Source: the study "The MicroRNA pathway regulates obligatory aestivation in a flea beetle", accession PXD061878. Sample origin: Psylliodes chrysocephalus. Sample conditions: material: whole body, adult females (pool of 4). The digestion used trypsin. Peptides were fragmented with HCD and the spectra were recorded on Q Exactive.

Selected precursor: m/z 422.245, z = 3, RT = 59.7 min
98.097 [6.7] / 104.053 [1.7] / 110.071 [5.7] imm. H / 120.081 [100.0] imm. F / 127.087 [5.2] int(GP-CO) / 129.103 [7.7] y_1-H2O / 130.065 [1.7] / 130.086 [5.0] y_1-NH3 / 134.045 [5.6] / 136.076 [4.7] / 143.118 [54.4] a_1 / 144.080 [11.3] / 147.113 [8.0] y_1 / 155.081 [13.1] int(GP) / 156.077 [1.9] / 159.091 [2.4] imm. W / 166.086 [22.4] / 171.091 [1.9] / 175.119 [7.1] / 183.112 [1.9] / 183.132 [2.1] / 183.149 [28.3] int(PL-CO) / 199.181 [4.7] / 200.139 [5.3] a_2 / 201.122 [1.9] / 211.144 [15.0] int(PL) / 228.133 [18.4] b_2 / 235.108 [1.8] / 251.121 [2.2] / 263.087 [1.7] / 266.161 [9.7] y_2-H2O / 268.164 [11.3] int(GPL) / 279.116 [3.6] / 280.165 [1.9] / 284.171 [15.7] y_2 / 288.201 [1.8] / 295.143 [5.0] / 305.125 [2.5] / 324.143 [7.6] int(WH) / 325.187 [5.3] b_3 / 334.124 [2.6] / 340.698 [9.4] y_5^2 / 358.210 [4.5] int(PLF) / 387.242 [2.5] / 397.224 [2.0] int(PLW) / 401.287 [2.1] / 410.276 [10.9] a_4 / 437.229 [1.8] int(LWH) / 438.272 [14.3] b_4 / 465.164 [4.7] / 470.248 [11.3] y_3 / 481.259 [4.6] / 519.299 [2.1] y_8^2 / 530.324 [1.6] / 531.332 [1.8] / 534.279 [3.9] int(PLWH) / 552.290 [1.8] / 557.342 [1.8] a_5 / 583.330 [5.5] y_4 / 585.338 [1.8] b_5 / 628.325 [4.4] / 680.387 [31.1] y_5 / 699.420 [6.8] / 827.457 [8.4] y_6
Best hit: [Carbamidomethyl]-IGPLFPLWHK
Est. probability: 0.70
Not ruled out: none in contention
Neutral mass: 1263.713 Da